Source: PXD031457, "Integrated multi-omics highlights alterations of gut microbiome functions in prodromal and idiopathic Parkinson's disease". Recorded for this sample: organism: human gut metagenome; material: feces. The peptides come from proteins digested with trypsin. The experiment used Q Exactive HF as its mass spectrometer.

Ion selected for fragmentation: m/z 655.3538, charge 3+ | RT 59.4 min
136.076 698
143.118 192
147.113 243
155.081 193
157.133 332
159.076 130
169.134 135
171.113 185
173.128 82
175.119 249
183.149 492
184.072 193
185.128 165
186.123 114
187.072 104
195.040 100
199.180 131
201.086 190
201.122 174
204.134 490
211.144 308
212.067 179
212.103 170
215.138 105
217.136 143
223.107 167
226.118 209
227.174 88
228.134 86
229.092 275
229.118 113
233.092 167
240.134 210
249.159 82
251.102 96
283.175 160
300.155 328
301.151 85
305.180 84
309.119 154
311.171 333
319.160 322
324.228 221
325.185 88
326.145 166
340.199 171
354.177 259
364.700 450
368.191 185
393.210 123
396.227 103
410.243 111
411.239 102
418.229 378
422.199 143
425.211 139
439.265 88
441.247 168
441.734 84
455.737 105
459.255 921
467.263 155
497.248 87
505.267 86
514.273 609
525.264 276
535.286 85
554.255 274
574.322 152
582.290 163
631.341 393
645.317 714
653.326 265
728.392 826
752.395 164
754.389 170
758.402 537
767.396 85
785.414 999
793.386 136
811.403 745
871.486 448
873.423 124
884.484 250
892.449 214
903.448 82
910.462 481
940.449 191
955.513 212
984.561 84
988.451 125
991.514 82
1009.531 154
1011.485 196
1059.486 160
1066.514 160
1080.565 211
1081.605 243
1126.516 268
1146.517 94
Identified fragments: 147.113 y1 +K; 204.134 y2 +G; 319.160 y3 +D; 418.229 y4 +V; 574.322 y6 +GV; 631.341 y7 +G; 728.392 y8 +P; 364.700 y8(2+); 785.414 y9 +G; 393.210 y9(2+); 884.484 y10 +V; 955.513 y11 +A; 910.462 b8; 455.737 b8(2+); 1009.531 b9 +V; 505.267 b9(2+); 1080.565 b10 +A; 186.123 y2-H2O; 301.151 y3-H2O; 240.134 b2-H2O; 793.386 b7-H2O; 892.449 b8-H2O; 991.514 b9-H2O; 212.103 int. GPG; 228.134 int. AVG; 300.155 int. AEV; 311.171 int. VGPG; 325.185 int. AVGP; 354.177 int. PQQ; 425.211 int. PQQA; 525.264 int. PGGVVD; 554.255 int. PQQAE; 653.326 int. PQQAEV
Proposed sequence: EKPQQAEVVAVGPGGVVDGK
P(correct): 99%
Modified residues: none
Elemental formula: C85H142N24O29
Monoisotopic mass: 1963.0375 Da
Mass error: +1.1 ppm
Intensity explained: 39%
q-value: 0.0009
Residues the ladder does not order: E1-V8, G15-V16